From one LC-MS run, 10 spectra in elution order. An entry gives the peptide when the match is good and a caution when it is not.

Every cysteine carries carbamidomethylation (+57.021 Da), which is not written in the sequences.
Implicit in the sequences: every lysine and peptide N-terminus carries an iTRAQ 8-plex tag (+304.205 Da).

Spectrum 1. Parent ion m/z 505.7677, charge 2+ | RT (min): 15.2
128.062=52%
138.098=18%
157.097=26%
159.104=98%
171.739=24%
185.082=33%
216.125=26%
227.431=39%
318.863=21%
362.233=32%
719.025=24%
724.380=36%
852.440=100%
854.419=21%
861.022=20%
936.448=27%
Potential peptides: not identified
Precursor neutral mass: 1009.521 Da

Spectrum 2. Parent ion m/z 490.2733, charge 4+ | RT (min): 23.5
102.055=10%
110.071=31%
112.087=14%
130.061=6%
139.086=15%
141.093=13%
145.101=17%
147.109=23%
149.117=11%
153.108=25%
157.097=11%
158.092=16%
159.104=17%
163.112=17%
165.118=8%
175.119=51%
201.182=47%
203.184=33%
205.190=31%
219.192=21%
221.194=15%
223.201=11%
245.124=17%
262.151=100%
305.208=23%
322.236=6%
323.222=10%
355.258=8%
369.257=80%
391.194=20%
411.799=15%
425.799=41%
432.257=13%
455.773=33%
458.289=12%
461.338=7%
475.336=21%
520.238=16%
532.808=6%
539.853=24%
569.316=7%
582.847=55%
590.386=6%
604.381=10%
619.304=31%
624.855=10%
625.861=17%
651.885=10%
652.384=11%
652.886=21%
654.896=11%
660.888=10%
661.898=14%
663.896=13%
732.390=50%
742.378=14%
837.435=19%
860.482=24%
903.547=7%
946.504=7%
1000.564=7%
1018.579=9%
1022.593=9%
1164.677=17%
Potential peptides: no confident match
Precursor neutral mass: 1957.064 Da

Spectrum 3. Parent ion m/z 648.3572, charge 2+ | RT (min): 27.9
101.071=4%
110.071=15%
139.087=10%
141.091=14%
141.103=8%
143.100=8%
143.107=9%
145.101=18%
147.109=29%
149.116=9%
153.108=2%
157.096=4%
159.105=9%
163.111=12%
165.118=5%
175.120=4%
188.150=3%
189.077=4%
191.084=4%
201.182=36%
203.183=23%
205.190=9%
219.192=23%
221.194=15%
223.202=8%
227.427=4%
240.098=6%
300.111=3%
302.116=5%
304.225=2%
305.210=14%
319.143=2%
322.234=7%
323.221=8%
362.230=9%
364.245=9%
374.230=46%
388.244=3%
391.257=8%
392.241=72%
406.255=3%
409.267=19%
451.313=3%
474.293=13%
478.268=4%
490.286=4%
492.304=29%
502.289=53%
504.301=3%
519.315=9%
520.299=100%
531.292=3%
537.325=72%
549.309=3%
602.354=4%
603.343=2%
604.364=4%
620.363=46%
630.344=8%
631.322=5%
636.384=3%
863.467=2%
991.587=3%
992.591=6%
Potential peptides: unknown
Precursor neutral mass: 1294.700 Da

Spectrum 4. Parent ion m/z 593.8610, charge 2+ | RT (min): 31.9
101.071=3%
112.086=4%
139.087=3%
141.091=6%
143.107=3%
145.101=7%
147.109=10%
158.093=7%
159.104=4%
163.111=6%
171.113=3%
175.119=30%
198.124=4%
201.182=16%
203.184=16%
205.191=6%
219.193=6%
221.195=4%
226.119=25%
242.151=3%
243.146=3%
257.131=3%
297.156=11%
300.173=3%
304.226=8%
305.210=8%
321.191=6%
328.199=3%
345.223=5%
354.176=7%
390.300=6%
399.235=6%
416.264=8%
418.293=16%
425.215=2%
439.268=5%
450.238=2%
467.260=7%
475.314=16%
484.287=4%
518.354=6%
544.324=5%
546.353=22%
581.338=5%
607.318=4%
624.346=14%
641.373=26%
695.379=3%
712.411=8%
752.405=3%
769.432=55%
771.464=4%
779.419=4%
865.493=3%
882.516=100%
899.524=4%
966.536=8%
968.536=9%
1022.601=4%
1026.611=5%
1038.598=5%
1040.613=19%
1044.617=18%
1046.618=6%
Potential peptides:
1. LGAPQAGLR - 99%
Modifications: only the fixed ones; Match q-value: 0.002; Precursor neutral mass: 1185.707 Da; Residues whose order the peaks leave open: none
Annotation: y1 (175.119) | y3 (345.223) | y4 (416.264) | y5 (544.324) | y6 (641.373) | y6(2+) (321.191) | y7 (712.411) | y8 (769.432) | b1 (418.293) | b2 (475.314) | b3 (546.353) | b5 (771.464) | b7 (899.524) | y1-NH3 (158.093) | y3-NH3 (328.199) | y4-NH3 (399.235) | y6-NH3 (624.346) | y7-NH3 (695.379) | y8-NH3 (752.405) | b7-NH3 (882.516) | a1 (390.300) | a3 (518.354) | int. GL (171.113) | int. PQ-CO (198.124) | int. PQ (226.119) | int. AGL (242.151) | int. APQ (297.156) | int. GAPQ (354.176) | int. PQAGL (467.260) | imm. Q (101.071) | imm. R-NH3 (112.086) | cleaved tag (305.210)

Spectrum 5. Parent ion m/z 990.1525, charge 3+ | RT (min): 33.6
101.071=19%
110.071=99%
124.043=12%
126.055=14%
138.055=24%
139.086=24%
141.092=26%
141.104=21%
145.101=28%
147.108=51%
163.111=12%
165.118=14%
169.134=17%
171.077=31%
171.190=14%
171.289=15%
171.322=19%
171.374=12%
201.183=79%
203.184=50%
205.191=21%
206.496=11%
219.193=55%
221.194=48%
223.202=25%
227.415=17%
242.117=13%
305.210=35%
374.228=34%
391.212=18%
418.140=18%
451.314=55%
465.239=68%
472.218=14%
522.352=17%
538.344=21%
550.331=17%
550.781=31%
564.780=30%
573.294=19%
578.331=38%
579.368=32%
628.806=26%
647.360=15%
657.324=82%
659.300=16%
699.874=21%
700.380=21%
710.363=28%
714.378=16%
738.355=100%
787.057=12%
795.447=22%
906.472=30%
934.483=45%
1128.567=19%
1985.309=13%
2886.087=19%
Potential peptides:
1. CLCPVGHQGLACEQMQSEGAK - 98%
Modifications: only the fixed ones; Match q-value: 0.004; Precursor neutral mass: 2967.436 Da; Residues whose order the peaks leave open: P4-V5, G6-H7, L10-Q16, S17-E18
Annotation: y1 (451.314) | y2 (522.352) | y3 (579.368) | y5 (795.447) | b1 (465.239) | b2 (578.331) | b3 (738.355) | b5 (934.483) | b7 (1128.567) | b7(2+) (564.780) | b8(2+) (628.806) | b9(2+) (657.324) | y6-NH3 (906.472) | a2 (550.331) | a3 (710.363) | imm. Q (101.071) | imm. H (110.071) | cleaved tag (305.210)

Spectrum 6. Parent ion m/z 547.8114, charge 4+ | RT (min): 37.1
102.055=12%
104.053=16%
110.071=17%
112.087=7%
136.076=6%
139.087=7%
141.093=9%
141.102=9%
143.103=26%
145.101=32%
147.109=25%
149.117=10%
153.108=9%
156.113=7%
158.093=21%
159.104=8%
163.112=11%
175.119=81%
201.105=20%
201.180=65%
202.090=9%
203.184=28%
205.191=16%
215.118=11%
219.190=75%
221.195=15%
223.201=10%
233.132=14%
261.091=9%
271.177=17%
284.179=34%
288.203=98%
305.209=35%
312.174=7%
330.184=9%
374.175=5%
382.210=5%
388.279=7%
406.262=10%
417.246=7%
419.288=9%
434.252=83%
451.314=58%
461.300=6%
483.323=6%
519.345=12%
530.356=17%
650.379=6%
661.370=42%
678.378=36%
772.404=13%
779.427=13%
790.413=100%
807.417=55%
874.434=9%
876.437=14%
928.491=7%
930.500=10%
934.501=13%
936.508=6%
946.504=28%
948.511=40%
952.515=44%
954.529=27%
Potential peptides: unidentified
Precursor neutral mass: 2187.216 Da

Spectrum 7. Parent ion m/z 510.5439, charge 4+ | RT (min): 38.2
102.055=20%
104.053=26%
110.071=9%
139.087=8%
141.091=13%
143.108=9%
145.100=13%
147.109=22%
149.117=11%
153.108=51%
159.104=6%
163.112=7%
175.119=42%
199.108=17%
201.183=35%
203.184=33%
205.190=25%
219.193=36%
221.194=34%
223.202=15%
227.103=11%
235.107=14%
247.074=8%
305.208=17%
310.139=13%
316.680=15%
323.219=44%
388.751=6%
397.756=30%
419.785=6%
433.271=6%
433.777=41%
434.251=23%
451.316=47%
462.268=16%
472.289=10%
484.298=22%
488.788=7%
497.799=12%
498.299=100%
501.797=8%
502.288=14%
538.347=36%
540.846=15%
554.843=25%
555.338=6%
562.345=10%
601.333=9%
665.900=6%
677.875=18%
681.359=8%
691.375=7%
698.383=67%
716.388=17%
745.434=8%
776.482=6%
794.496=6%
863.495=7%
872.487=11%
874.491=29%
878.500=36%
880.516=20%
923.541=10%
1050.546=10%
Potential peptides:
1. EKELMDFSK - 98%
Modifications: only the fixed ones; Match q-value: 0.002; Precursor neutral mass: 2038.146 Da; Residues whose order the peaks leave open: M5-D6
Annotation: y1 (451.316) | y2 (538.347) | b1 (434.251) | b2(2+) (433.777) | b3(2+) (498.299) | b4(2+) (554.843) | b6(2+) (677.875) | imm. E (102.055) | imm. M (104.053) | cleaved tag (305.208)

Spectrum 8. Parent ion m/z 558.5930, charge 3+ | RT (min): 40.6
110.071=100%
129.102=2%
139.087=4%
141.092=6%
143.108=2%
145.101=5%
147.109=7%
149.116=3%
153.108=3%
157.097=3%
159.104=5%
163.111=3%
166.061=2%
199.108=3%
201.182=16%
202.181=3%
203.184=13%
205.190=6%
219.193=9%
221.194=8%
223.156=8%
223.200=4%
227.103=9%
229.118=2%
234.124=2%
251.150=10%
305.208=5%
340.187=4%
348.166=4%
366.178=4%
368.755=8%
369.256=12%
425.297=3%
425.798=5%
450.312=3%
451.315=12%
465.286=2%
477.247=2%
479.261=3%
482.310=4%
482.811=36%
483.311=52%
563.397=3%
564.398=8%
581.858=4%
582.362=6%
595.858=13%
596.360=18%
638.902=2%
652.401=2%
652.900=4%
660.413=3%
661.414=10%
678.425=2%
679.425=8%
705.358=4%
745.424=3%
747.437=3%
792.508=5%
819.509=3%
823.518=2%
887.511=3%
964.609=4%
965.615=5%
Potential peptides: no reliable match
Precursor neutral mass: 1672.757 Da

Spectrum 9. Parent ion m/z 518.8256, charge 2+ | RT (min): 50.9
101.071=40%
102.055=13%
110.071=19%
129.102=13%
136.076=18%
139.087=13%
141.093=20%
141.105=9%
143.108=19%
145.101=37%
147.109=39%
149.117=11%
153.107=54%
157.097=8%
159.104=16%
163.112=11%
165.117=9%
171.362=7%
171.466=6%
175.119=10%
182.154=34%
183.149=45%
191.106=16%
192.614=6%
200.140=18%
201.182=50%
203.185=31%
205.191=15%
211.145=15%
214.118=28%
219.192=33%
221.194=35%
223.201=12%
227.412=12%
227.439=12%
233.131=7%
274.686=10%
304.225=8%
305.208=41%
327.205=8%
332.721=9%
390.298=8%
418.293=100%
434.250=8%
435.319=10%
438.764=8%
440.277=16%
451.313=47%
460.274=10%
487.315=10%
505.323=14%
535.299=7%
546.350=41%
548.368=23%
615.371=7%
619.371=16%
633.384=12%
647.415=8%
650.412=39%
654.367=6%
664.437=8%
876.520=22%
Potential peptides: no peptide assigned
Precursor neutral mass: 1035.637 Da

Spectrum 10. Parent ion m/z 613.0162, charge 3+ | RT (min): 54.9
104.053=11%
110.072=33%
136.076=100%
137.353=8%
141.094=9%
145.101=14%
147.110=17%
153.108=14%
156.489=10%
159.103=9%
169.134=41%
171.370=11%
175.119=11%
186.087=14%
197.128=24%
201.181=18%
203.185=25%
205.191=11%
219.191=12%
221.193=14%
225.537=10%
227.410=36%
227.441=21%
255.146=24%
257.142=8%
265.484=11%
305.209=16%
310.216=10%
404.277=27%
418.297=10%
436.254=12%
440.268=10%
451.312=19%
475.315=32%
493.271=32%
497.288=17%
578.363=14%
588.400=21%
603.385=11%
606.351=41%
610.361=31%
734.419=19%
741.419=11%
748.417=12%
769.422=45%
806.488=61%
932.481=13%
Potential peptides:
1. MGIYYVPVLGPAPR - 99%
Modifications: only the fixed ones; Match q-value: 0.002; Precursor neutral mass: 1836.027 Da; Residues whose order the peaks leave open: P7-V8, P11-P13
Annotation: y1 (175.119) | y4 (440.268) | y5 (497.288) | y6 (610.361) | y8 (806.488) | b1 (436.254) | b2 (493.271) | b3 (606.351) | b4 (769.422) | b5 (932.481) | y2-NH3 (255.146) | a3 (578.363) | int. VP-CO (169.134) | int. VP (197.128) | imm. M (104.053) | imm. Y (136.076)

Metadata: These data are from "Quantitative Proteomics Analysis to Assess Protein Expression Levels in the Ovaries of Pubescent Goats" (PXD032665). Source organism: Capra hircus. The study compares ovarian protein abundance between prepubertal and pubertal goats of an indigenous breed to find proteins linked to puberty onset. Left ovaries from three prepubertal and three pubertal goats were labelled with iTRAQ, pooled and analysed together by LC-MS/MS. Experimental condition: strain: Anhui white goat; material: ovary; itraq mix: prepubertal and pubertal ovaries. Proteolysis was carried out with trypsin. Instrument for these spectra: Q Exactive HF.